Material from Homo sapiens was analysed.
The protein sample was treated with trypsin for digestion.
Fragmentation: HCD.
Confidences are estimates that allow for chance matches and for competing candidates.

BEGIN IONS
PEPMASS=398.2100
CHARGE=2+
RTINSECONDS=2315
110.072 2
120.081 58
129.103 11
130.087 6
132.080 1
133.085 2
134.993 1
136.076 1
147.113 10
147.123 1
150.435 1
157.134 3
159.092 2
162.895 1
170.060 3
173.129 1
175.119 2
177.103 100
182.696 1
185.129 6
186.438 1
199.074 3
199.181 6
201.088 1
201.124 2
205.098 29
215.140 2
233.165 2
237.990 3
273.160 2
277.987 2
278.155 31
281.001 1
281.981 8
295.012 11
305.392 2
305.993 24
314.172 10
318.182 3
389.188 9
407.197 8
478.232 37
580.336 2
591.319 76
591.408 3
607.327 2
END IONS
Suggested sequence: GFLAEMK
Chance of being right: 90%
Formula: C36H58N8O10S; Precursor error: +7.3 ppm; Neutral mass: 794.405 Da
Ion assignments: 147.113: y1, 278.155: y2, 407.197: y3, 478.232: y4, 591.319: y5, 205.098: b2, 318.182: b3, 129.103: y1-H2O, 130.087: y1-NH3, 389.188: y3-H2O, 177.103: a2, 157.134: internal LA-CO, 185.129: internal LA, 201.088: internal AE, 314.172: internal LAE, 120.081: imm(F)